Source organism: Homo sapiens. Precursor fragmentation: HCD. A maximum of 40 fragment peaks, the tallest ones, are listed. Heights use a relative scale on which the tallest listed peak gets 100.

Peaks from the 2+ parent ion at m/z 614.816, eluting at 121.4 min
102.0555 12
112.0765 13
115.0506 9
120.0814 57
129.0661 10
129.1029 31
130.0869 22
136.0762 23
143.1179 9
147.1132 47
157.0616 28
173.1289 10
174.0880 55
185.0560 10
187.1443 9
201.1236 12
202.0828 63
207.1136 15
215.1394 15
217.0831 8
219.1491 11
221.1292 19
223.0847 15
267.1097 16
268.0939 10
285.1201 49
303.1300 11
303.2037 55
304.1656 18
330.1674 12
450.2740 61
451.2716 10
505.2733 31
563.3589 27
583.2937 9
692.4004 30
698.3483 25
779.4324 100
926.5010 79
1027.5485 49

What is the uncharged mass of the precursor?
1227.617 Da; that is (m/z − 1.00728) times 2.

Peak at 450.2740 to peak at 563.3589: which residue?
The step is 113.0849; leucine or isoleucine (L/I) has residue mass 113.0841 and matches it.

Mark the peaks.
147.1132 = y_1 +K, 450.2740 = y_3 +FR, 563.3589 = y_4 +I, 692.4004 = y_5 +E, 779.4324 = y_6 +S, 926.5010 = y_7 +F, 1027.5485 = y_8 +T, 202.0828 = b_2 +NS, 303.1300 = b_3 +T, 130.0869 = y_1-NH3, 505.2733 = y_8-H2O++, 185.0560 = b_2-NH3, 285.1201 = b_3-H2O, 174.0880 = a_2, 102.0555 = imm(E), 120.0814 = imm(F)

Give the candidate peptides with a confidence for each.
1. NSTFSEIFRK	0.90